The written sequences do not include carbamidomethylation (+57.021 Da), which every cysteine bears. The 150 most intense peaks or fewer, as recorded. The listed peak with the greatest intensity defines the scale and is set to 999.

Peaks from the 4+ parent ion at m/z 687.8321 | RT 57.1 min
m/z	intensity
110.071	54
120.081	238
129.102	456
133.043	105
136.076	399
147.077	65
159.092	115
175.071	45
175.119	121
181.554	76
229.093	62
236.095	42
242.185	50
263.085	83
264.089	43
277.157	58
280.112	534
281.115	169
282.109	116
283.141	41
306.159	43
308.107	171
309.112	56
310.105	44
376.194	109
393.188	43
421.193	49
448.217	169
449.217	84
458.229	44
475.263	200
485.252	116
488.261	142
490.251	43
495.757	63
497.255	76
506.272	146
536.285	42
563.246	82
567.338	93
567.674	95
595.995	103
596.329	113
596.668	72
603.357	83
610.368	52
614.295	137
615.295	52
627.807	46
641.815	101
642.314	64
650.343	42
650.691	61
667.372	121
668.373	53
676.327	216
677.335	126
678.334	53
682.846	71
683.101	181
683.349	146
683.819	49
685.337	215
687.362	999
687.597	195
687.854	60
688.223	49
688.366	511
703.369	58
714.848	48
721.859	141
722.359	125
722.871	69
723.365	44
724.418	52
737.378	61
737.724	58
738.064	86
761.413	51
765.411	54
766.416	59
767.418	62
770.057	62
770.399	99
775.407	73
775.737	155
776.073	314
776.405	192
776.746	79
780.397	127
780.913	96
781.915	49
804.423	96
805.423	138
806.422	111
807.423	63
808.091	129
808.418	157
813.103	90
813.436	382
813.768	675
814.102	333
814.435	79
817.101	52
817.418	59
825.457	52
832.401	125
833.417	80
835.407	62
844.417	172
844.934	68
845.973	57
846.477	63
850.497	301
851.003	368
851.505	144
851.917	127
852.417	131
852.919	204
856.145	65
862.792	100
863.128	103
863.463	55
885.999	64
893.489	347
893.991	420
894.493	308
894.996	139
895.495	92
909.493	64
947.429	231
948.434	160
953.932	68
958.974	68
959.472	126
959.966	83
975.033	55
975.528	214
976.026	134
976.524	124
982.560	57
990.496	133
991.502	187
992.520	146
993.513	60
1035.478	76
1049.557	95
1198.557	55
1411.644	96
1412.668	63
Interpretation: PAHSLPPGEDGRVEPYVDFAEFYR
Estimated confidence: highly likely
PTMs: none | Elemental formula: C126H178N32O38 | Matched intensity: 17% | From protein: TGF-beta-activated kinase 1 and MAP3K7-binding protein 1 (TAB1, Q15750) | Protein positions: 466-489 | Residues whose order the peaks leave open: P1-H3, P6-E14, P15-Y16, F22-Y23
Fragment matches: imm(H) (110.071), imm(F) (120.081), imm(Y) (136.076), y1 (175.119), b3 (306.159), b4 (393.188), y3 (485.252), b5-H2O (488.261), b5 (506.272), y4 (614.295), y4 isotope (615.295), y5 (685.337), b14²⁺ (721.859), b14²⁺ isotope (722.359), y6 (832.401), b16²⁺ (851.917), b16²⁺ isotope (852.417), b16²⁺ 2nd isotope (852.919), y7 (947.429), y7 isotope (948.434), b18²⁺ (958.974), b18²⁺ isotope (959.472), b18²⁺ 2nd isotope (959.966)

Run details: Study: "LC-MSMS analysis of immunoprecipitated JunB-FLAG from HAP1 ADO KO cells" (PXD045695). Origin (species): Homo sapiens. Protease: trypsin. Spectra were acquired by HCD fragmentation; the instrument was Orbitrap Eclipse.